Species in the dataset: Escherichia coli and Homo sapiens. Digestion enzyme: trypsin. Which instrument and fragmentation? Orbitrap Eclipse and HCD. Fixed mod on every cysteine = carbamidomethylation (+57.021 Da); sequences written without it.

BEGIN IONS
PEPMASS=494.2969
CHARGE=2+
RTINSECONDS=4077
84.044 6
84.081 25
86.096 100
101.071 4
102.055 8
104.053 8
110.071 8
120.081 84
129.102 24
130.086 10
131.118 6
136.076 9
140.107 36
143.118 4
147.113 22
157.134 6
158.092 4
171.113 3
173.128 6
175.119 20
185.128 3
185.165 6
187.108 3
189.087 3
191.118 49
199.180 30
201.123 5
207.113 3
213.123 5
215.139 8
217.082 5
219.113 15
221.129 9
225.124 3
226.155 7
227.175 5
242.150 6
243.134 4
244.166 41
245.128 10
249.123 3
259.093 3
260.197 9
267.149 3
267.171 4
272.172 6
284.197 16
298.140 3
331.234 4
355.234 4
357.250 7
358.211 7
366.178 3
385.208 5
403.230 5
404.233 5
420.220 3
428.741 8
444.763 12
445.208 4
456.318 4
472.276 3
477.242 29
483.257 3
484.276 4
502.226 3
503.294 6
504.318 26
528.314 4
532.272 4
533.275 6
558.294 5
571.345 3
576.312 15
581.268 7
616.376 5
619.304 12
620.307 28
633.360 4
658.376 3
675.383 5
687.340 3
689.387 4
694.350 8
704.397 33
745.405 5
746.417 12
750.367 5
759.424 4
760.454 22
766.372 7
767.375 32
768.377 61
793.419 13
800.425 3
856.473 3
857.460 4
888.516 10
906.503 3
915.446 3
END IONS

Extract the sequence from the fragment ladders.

The precursor at m/z 494.2969, charge 2+, has a neutral mass of 986.579 Da.

y fragments, read from the C-terminus, starting with one water and one proton (19.018):
y1 147.113: +128.095 = K
y2 260.197: +113.084 = L/I
y4 504.318: +244.121 = a gap, perhaps F + P, or L/I + M
y5 633.360: +129.042 = E
y6 704.397: +71.037 = A
y? 888.516: +184.119 = a gap, perhaps A + L/I
Subtracting the last y ion from MH+: 99.07 = V

From the N-terminus, the b series, with one proton (1.007) as its origin:
b? 284.197: +283.190 = an unassigned stretch
b? 355.234: +71.037 = A
b? 484.276: +129.042 = E

From these steps alone: V[gap 184.119]AE[gap 244.121]LK. L is written for L/I.

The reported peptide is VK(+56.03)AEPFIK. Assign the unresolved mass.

184.119 = K(+56.03) (calculated 184.121)
244.121 = PF (calculated 244.121)
Calculated mass 986.580 Da; observed 986.579 Da.

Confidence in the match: highly likely
Matched peaks:
mz,ion
84.044,imm E-H2O
84.081,imm K-NH3
86.096,imm L/I
102.055,imm E
120.081,imm F
129.102,y(1)-H2O
130.086,y(1)-NH3
147.113,y(1)
260.197,y(2)
267.171,b(2)-NH3
284.197,b(2)
298.140,internal AEP
355.234,b(3)
358.211,internal PFI
385.208,internal K(+56.03)AE
444.763,y(7)++
445.208,internal AEPF
484.276,b(4)
504.318,y(4)
633.360,y(5)
704.397,y(6)
888.516,y(7)